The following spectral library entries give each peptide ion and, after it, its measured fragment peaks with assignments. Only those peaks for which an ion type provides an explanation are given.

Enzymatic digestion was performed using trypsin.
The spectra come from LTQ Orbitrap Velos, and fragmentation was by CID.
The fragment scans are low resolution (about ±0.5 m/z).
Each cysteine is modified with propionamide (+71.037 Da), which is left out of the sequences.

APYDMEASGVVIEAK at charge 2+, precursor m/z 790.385
447.2(27) b4
559.4(27) y5
706.4(17) y13 2+
707.3(45) b6
715.5(47) y7
716.6(22) y7 iso1
755.2(79) y14 2+
778.4(35) b7
781.2(47) precursor-H2O 2+
802.5(73) y8
873.5(100) y9
874.5(29) y9 iso1
984.5(23) y10-H2O
1002.6(71) y10
1003.6(34) y10 iso1
1021.4(26) b10
1120.6(30) b11
1133.6(53) y11
1134.6(33) y11 iso1
1233.6(22) b12
1248.6(49) y12
1249.6(37) y12 iso1
1411.7(36) y13
Conf.: 0.99

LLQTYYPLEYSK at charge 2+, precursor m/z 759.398
355.2(7) b3
397.2(6) y3
601.3(20) b5-H2O
619.3(24) b5
637.5(42) y10-H2O 2+
646.4(33) y10 2+
736.3(55) y6
737.4(10) y6 iso1
750.2(47) precursor-H2O 2+
782.5(6) b6
899.5(100) y7
900.5(29) y7 iso1
1062.5(17) y8
1063.5(6) y8 iso1
1121.6(7) b9
1163.7(26) y9
1164.6(13) y9 iso1
1284.6(6) b10
1291.7(10) y10
Conf.: 0.99